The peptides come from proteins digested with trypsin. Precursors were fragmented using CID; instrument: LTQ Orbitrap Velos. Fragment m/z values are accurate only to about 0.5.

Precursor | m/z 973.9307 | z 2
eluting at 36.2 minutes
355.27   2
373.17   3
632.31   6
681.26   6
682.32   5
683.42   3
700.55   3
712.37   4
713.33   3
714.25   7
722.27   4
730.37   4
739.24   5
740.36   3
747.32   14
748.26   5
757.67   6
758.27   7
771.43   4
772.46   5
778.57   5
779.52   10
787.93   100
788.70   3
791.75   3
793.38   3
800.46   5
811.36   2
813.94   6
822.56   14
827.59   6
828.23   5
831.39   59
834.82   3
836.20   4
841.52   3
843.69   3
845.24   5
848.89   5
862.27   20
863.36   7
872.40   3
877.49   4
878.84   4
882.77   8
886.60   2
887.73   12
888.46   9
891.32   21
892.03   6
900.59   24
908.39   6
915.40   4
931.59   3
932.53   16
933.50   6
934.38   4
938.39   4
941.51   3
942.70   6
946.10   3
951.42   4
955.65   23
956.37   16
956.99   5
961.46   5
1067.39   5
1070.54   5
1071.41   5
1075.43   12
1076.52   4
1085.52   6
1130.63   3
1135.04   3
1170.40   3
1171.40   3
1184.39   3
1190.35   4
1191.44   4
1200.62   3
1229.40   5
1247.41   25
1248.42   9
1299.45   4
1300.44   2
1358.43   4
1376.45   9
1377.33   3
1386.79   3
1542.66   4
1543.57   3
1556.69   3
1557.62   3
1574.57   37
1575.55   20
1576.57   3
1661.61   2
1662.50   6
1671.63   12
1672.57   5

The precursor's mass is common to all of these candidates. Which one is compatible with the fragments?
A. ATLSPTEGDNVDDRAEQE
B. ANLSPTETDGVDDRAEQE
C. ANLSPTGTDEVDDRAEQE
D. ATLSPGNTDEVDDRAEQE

A fits best. Series b and y, matched ions: 26 for A, 15 for B, 13 for C and 19 for D.

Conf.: confident, 99%
Fragment ions: 787.93: y14 2+, 831.39: y15 2+, 1574.57: y14, 1247.41: y11, 900.59: b17 2+, 891.32: b17-H2O 2+, 862.27: y7, 1575.55: y14 iso1, 822.56: y15-H2O 2+, 747.32: y6, 1671.63: b16, 1075.43: y9, 887.73: y16 2+, 1248.42: y11 iso1, 1376.45: y12, 863.36: y7 iso1, 1085.52: b11, 632.31: y5, 1672.57: b16 iso1, 961.46: y8, 845.24: y7-NH3, 1067.39: b11-H2O, 748.26: y6 iso1, 1229.40: y11-H2O, 1076.52: y9 iso1, 1190.35: y10, 1542.66: b15, 1191.44: y10 iso1, 1358.43: y12-H2O, 1557.62: y14-NH3, 872.40: b9, 373.17: b4, 1543.57: b15 iso1, 1377.33: y12 iso1, 1661.61: y15